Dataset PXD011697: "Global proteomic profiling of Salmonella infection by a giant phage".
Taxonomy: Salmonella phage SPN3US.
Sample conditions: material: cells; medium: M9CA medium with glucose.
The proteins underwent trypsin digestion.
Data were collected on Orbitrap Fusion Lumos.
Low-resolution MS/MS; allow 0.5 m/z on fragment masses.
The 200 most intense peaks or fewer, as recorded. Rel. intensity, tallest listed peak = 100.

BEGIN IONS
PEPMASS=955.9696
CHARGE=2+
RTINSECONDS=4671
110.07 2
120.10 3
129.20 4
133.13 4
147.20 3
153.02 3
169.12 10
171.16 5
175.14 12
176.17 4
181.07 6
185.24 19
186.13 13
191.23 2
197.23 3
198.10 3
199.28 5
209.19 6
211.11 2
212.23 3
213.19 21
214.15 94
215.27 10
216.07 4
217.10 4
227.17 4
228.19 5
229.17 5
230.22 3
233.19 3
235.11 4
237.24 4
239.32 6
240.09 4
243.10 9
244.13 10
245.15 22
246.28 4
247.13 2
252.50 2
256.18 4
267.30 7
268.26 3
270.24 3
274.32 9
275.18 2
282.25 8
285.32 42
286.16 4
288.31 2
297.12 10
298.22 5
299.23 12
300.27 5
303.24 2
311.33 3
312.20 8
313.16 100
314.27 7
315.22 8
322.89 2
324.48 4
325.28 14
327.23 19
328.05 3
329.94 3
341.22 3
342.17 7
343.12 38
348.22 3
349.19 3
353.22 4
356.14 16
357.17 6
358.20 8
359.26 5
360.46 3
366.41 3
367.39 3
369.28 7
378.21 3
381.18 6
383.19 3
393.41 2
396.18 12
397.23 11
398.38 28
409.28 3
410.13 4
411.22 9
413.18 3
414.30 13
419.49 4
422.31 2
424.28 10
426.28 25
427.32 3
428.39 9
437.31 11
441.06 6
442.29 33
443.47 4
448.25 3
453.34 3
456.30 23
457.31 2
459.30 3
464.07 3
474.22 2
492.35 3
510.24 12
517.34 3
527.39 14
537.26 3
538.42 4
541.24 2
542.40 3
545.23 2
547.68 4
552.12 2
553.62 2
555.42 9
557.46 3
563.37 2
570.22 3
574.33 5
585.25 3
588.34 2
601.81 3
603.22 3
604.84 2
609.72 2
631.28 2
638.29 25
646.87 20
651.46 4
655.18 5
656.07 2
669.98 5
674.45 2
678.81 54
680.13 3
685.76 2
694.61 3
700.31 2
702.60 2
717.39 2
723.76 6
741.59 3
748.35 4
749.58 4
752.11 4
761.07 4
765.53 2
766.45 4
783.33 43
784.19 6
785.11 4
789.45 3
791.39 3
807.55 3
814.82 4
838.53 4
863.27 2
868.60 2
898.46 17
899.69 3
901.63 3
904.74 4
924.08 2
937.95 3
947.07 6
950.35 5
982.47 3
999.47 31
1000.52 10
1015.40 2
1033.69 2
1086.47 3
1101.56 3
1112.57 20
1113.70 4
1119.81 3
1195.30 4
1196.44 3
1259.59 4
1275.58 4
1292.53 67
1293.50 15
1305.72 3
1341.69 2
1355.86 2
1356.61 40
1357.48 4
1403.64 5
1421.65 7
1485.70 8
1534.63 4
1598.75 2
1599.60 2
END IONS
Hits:
1. GGVVIEPM(ox)LTDQW(diox)YVR 90%
PTMs: oxidation on M8 and dioxidation on W13
Residues whose order the peaks leave open: G1-V3, Q12-W13
Matched peaks:
m/z 175.14: y1
m/z 274.32: y2
m/z 437.31: y3
m/z 783.33: y5
m/z 898.46: y6
m/z 999.47: y7
m/z 1112.57: y8
m/z 1259.59: y9
m/z 1356.61: y10
m/z 678.81: y10++
m/z 1485.70: y11
m/z 1598.75: y12
m/z 214.15: b3
m/z 313.16: b4
m/z 426.28: b5
m/z 555.42: b6
m/z 256.18: y2-H2O
m/z 638.29: y4-NH3
m/z 982.47: y7-NH3
m/z 537.26: b6-H2O
m/z 398.38: a5
m/z 527.39: a6
m/z 427.32: b5 M+1
m/z 784.19: y5 M+1
m/z 1000.52: y7 M+1
m/z 1113.70: y8 M+1
m/z 1357.48: y10 M+1
m/z 1599.60: y12 M+1